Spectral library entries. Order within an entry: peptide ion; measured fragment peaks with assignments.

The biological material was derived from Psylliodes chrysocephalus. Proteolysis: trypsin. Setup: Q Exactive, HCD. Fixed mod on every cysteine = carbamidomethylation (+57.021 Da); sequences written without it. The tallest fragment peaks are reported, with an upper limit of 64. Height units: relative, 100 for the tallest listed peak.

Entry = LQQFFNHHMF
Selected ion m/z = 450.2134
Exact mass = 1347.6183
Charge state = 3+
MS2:
101.071 Th, 8 (Q immonium); 102.055 Th, 11
104.053 Th, 34 (M immonium); 110.072 Th, 39 (H immonium)
120.081 Th, 100 (F immonium); 129.066 Th, 11
129.102 Th, 12; 130.086 Th, 9
131.118 Th, 40; 136.076 Th, 9
143.118 Th, 16; 146.092 Th, 8
147.113 Th, 26; 166.086 Th, 20 (y1)
171.112 Th, 11; 185.129 Th, 8
203.121 Th, 11; 208.096 Th, 7
225.123 Th, 14 (b2-NH3); 226.083 Th, 19
231.114 Th, 13; 240.097 Th, 18
242.150 Th, 22 (b2); 244.092 Th, 15
248.139 Th, 10; 257.124 Th, 8
260.197 Th, 24; 269.107 Th, 10
275.125 Th, 10; 297.128 Th, 12 (y2)
311.172 Th, 13; 314.166 Th, 15
331.234 Th, 40; 339.166 Th, 25
387.168 Th, 13; 389.165 Th, 7 (NHH internal)
393.211 Th, 34; 397.180 Th, 10
397.674 Th, 7; 410.238 Th, 7
416.681 Th, 8 (y6^2); 434.185 Th, 19 (y3)
438.233 Th, 9; 444.318 Th, 61
447.703 Th, 8; 461.208 Th, 8
461.702 Th, 12; 490.213 Th, 13 (y7^2)
536.232 Th, 13; 543.387 Th, 32
545.237 Th, 14; 545.734 Th, 26 (y8-NH3^2)
564.312 Th, 7; 571.242 Th, 9 (y4)
601.253 Th, 9; 609.270 Th, 10
609.764 Th, 32 (y9-NH3^2); 627.322 Th, 10
656.305 Th, 8; 656.468 Th, 17
685.286 Th, 11 (y5); 794.331 Th, 9
832.360 Th, 11 (y6); 922.389 Th, 9
END
Match confidence: 0.99